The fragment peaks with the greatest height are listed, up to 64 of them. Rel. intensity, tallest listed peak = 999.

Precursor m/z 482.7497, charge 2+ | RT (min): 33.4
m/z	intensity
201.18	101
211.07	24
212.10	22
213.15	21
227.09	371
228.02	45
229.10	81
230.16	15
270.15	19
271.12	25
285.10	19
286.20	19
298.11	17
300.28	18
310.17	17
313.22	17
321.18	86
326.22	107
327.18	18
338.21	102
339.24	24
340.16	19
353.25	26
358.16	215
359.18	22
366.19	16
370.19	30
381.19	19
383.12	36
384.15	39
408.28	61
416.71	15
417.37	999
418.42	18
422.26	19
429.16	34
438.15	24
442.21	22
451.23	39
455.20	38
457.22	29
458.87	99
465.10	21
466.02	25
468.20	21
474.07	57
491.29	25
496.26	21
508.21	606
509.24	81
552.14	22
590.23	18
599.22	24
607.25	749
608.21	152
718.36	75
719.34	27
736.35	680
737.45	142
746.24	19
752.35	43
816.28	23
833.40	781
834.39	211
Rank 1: MPEVGIYR
Estimated confidence: confident
Molecular formula: C43H69N11O12S
Theoretical neutral mass: 963.4848 Da
Intensity explained: 77%
Backbone bonds with an ion: 6 of 7
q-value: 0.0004
Protein's organism: Bacillus subtilis
Identified fragments: {"a2": 201.18, "b2-H2O": 211.07, "b2": 229.10, "y2-NH3": 321.18, "y2": 338.21, "b3": 358.16, "b3 isotope": 359.18, "y7++": 417.37, "a4": 429.16, "y3": 451.23, "b4": 457.22, "y4-NH3": 491.29, "b5-H2O": 496.26, "y4": 508.21, "y4 isotope": 509.24, "y5": 607.25, "y5 isotope": 608.21, "y6-H2O": 718.36, "y6": 736.35, "y6 isotope": 737.45, "y7": 833.40, "y7 isotope": 834.39}

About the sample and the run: The material is from Bacillus subtilis subsp. subtilis NCIB 3610 = ATCC 6051 = DSM 10. Conditions of this sample: strain: NCIB 3610; material: pellicle biofilm cells; time: 28 h. Proteins were proteolysed with trypsin. Frag. method: HCD. Fragment m/z values are accurate only to about 0.5.